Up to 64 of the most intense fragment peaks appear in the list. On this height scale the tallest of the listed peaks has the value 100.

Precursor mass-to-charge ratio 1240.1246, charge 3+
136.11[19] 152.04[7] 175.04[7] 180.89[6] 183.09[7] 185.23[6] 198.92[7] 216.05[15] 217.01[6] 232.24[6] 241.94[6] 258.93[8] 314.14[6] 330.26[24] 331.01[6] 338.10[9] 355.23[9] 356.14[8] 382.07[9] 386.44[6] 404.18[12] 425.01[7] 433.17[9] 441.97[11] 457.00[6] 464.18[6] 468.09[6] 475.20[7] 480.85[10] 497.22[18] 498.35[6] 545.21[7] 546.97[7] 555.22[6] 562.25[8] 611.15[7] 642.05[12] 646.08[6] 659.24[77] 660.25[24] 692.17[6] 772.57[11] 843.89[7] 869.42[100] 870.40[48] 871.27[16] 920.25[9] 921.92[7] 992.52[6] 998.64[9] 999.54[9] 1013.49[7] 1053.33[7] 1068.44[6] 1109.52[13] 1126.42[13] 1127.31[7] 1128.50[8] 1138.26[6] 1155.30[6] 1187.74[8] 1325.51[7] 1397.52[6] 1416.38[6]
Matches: unassigned

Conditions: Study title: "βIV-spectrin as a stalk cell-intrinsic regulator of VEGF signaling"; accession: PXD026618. The material is from Mus musculus. Sample details: material: endothelial cells; extract: phosphopeptide enrichment, TiO2. MS/MS acquired on Orbitrap Fusion Lumos. Expect fragment mass errors of up to 0.5 m/z.